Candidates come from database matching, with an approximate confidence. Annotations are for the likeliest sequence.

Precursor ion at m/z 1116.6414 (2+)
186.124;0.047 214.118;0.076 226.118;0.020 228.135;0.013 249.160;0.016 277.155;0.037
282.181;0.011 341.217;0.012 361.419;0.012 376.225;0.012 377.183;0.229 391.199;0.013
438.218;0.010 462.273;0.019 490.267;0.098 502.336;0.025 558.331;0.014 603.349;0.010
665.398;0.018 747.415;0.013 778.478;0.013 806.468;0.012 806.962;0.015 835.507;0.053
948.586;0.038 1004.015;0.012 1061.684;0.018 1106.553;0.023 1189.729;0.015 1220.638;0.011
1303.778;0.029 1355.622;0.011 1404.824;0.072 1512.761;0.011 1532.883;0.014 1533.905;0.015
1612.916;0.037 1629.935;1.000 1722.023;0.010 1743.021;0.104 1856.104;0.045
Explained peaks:
502.336	y4
665.398	y5
778.478	y6
835.507	y7
948.586	y8
1189.729	y10
1303.778	y11
1404.824	y12
1532.883	y13
1629.935	y14
1743.021	y15
1856.104	y16
214.118	b2
377.183	b3
490.267	b4
603.349	b5
1612.916	y14-17
806.468	y14-18^2
806.962	y14-17^2
186.124	a2
462.273	a4
226.118	int PQ
249.160	int YL-28
277.155	int YL
376.225	int VYL
Matches: {"NVYLLPQTNQLLGLYTIIR": "99%"}
Monoisotopic mass: 2231.2678 Da
Precursor mass error: +0.2 ppm
Cleavages seen: 13 of 18
Observed mass: 2231.268 Da

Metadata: The biological source of the sample is Saccharomyces cerevisiae. Conditions of this sample: material: affinity pull-down eluate. Digestion protease: trypsin. What were the spectra measured on? Orbitrap Fusion Lumos. Fragments with a clear isotope pattern were recalculated as singly charged ions.